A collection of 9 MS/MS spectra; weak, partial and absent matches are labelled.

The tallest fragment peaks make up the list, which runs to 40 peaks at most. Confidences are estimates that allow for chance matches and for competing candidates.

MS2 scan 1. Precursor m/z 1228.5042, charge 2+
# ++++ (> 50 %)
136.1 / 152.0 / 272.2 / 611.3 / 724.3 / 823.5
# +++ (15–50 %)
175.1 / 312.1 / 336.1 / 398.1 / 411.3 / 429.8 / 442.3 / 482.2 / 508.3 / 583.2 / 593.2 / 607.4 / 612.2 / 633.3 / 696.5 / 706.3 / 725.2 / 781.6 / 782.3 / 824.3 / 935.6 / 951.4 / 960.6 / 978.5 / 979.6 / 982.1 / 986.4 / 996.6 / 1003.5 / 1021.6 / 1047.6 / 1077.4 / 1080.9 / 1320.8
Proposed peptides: none found

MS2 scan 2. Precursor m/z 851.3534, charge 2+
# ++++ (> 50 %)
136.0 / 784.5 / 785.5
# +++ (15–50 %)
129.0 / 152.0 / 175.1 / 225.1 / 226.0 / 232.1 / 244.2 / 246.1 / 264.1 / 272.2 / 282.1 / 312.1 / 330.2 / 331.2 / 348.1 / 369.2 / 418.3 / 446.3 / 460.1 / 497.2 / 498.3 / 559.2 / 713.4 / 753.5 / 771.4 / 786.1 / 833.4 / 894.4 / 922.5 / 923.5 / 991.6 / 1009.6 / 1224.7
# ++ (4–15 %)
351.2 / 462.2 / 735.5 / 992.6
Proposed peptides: no peptide assigned

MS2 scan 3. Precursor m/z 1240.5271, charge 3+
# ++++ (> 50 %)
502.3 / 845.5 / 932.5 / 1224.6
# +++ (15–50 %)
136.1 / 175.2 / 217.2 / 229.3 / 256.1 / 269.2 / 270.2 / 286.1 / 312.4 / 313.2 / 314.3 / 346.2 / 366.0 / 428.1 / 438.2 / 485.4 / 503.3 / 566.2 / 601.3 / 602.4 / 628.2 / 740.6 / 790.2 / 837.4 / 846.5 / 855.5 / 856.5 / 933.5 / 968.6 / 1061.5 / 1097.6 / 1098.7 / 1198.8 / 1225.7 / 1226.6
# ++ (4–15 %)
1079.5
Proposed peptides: not identified

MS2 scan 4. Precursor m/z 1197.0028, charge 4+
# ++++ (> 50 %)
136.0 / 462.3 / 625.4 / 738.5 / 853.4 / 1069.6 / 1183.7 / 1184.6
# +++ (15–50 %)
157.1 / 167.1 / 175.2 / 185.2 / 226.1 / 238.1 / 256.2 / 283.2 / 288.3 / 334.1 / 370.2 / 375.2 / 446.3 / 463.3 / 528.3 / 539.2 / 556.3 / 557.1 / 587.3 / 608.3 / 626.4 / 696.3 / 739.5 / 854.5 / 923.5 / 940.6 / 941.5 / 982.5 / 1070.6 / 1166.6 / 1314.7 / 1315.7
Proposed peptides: unassigned

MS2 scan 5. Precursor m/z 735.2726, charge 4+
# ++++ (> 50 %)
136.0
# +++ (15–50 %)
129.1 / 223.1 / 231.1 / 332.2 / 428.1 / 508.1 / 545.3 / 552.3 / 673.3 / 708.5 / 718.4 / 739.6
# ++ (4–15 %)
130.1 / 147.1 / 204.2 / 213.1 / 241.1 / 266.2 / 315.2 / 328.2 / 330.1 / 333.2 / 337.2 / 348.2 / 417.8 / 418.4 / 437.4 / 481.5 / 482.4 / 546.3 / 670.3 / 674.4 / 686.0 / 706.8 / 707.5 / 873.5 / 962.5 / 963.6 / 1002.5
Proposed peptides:
* EES(ph)YESS(ph)GEHES(ph)LTMESLKPDEGK (very low, 15%)
* EES(ph)YES(ph)SGEHES(ph)LTMESLKPDEGK (very low, 15%)
* EESYES(ph)S(ph)GEHES(ph)LTMESLKPDEGK (very low, 15%)
* EES(ph)YES(ph)S(ph)GEHESLTMESLKPDEGK (very low, 10%)
The doubt is over which residue is modified.
Interpreted peaks, taking the likeliest candidate:
y1-18	129.1
imm. Y	136.0
y1	147.1
y2	204.2
a2	231.1
b2-18	241.1
y3-18	315.2
y3	333.2
y6(2+)	337.2
y8(2+)	437.4
y5	545.3
y5 iso1	546.3
y6	673.3
y8	873.5
y9	1002.5

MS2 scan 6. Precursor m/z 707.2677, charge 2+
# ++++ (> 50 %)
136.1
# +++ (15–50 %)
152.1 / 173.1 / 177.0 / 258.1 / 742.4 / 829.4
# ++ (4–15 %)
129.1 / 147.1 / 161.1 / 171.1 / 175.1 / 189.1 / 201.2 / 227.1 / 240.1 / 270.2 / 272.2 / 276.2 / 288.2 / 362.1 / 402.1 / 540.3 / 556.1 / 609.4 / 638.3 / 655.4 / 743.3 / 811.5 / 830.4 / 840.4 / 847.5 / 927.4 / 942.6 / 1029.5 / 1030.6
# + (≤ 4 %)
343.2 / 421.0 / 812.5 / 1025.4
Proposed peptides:
* TSSLSSDS(ph)S(ph)NLR (very low, 35%)
* TSSLSS(ph)DSS(ph)NLR (very low, 20%)
* TSSLSS(ph)DS(ph)SNLR (very low, 20%)
* TSSLS(ph)SDSS(ph)NLR (very low, 5%)
The doubt is over which residue is modified.
Interpreted peaks, taking the likeliest candidate:
a2	161.1
b2-18	171.1
y1	175.1
b2	189.1
b3-18	258.1
y2-18	270.2
b3	276.2
y2	288.2
y3	402.1
y5-98	638.3
y7-98	840.4
y8-98	927.4
y8	1025.4

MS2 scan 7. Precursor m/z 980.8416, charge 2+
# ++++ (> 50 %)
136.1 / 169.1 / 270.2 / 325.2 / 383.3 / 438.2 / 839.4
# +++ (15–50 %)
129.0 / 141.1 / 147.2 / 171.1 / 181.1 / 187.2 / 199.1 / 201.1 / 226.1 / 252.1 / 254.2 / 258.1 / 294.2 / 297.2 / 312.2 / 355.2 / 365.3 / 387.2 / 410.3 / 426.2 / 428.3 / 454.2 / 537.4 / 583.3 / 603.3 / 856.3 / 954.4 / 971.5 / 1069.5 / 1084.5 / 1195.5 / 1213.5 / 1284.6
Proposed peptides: no confident match

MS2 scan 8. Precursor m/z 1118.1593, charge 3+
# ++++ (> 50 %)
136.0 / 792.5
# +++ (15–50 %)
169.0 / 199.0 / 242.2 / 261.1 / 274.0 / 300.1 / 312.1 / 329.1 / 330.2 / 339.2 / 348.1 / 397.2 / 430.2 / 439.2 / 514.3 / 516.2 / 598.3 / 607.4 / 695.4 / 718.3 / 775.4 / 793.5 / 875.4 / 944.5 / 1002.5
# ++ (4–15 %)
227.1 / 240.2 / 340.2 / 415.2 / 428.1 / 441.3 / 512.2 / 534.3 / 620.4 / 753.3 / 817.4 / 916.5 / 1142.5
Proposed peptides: no peptide assigned

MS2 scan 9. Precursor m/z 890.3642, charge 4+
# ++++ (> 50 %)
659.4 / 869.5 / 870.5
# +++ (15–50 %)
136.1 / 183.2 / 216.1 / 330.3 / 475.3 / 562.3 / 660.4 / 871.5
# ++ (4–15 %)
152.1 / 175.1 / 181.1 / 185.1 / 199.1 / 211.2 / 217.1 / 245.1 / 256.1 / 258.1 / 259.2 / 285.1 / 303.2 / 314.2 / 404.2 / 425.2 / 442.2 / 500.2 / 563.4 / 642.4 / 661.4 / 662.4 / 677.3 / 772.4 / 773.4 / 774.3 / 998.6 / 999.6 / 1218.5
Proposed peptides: no confident match

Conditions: The sample was prepared from Mus musculus. These spectra were measured on Orbitrap Fusion Lumos. Low-resolution MS/MS; allow 0.5 m/z on fragment masses.